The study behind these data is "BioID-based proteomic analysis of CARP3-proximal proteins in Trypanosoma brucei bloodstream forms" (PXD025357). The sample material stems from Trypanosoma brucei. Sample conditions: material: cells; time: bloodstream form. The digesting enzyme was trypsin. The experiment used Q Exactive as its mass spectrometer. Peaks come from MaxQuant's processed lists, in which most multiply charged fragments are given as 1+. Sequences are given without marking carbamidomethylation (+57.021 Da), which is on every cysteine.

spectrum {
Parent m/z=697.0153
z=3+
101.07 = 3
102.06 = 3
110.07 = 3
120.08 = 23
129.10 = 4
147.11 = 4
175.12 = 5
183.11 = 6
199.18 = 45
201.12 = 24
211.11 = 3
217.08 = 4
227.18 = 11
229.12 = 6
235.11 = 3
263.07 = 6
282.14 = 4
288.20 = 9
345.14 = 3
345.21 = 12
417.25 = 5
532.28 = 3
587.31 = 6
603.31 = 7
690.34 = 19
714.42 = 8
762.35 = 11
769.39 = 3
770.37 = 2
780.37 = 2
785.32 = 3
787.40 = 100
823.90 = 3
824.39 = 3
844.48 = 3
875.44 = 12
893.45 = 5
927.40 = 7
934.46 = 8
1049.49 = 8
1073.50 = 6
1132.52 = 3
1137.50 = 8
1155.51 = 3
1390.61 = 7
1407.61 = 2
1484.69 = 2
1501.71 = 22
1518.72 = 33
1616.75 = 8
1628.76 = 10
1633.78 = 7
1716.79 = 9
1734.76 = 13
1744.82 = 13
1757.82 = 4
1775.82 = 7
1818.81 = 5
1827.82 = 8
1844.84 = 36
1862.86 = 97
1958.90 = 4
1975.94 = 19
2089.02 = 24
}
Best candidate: LISEQPVAQNLVGDNQPTK and a potassium ion in place of a proton (+37.956 Da), position not fixed by the fragments
Confidence in the match: 0.90
Organism: Trypanosoma brucei | Observed mass: 2088.024 Da
Marked peaks: 147.11 (y(1)) | 345.21 (y(3)) | 587.31 (y(5)) | 1518.72 (y(14)) | 823.90 (y(15)++) | 1775.82 (y(16)) | 1862.86 (y(17)) | 1975.94 (y(18)) | 227.18 (b(2)) | 1616.75 (b(15)) | 1744.82 (b(16)) | 129.10 (y(1)-H2O) | 1501.71 (y(14)-NH3) | 1628.76 (y(15)-H2O) | 1757.82 (y(16)-H2O) | 1844.84 (y(17)-H2O) | 1958.90 (y(18)-NH3) | 1484.69 (b(14)-H2O) | 199.18 (a(2)) | 2089.02 (p) | 183.11 (internal-IS-H2O) | 201.12 (internal-IS) | 217.08 (internal-SE) | 101.07 (Imm-Q) | 102.06 (Imm-E) | 824.39 (y(15)++ iso1)